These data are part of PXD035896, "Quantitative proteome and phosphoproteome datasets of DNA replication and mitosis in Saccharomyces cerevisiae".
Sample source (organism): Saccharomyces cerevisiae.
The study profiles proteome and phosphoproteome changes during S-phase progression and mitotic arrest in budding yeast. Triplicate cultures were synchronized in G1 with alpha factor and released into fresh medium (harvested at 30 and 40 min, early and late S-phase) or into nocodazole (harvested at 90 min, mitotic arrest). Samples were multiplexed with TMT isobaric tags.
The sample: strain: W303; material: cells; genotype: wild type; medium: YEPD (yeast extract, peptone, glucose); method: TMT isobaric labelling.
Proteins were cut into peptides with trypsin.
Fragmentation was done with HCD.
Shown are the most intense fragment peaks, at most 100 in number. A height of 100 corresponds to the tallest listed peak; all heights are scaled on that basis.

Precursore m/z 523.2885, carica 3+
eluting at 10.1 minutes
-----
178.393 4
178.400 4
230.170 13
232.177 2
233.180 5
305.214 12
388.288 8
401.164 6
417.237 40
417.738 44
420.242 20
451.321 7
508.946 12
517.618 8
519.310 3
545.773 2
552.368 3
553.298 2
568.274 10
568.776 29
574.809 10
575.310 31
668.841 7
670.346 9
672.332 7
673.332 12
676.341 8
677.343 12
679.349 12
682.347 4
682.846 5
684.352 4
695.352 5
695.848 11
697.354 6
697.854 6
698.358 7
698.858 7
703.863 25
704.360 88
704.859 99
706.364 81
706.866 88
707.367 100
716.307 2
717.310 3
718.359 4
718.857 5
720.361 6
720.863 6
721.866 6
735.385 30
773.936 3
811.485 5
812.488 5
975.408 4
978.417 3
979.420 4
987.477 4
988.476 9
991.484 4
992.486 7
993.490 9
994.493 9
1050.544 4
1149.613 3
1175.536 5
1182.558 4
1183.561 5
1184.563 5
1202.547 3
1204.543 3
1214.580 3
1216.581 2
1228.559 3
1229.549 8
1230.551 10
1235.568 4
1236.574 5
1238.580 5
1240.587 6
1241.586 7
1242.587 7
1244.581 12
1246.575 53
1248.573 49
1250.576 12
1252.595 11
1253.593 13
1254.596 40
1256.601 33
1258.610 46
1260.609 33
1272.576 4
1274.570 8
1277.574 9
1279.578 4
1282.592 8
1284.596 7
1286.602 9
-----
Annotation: none made
Leading candidate: no confident match